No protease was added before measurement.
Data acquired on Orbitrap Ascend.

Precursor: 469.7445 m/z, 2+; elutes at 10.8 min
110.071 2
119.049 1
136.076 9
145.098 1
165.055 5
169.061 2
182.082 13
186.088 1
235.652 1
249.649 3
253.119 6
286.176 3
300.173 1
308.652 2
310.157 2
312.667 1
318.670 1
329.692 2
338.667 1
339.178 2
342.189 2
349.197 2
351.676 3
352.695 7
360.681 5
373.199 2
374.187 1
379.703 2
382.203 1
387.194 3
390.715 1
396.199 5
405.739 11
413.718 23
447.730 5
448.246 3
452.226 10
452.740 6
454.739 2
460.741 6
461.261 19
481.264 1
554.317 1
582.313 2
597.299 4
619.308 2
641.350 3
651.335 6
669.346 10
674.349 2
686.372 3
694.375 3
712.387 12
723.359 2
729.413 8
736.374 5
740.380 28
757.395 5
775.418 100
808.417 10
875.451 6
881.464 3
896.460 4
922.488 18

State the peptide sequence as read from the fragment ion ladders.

Charge 2+ and m/z 469.7445 put the neutral mass of the precursor at 937.474 Da.

The y ions, taken from the C-terminus, build up from water plus a proton (19.018):
y1 182.082: +163.064 = Y
y2 253.119: +71.037 = A
y? 597.299: +344.180 = residues not identified by this step
y? 881.464: +284.165 = perhaps Q + R (order unknown)
Final y -> MH+: 57.02 = G

In the b series, reading runs from the N-terminus and begins at a proton (1.007):
b2 186.088: +185.081 = perhaps A + N, or G + Q (order unknown)
b3 342.189: +156.101 = R
b? 686.372: +344.183 = residues not identified by this step
Delta (MH+ - H2O - last b): 234.10 = perhaps A + Y, or F + S, or H + P (order unknown)

The complement of y 881.464 lies 128.06 from b 186.088: Q

Reading, N- to C-terminus: GQR[344.183]AY (unresolved stretches are given as masses).

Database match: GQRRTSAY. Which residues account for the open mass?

- RTS: calculated 344.181, observed 344.183
The peptide's calculated mass is 937.473 Da.

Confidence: firm, 99%
Peak identities:
Imm-Y 136.076
b(2)-NH3 169.061
y(1) 182.082
b(2) 186.088
b(4)²⁺ 249.649
y(2) 253.119
b(5)²⁺ 300.173
b(3) 342.189
p-H2O²⁺ 460.741
b(4)-NH3 481.264
b(5)-NH3 582.313
y(5) 597.299
b(6)-NH3 669.346
b(6) 686.372
y(6)-NH3 736.374
b(7)-NH3 740.380
y(7) 881.464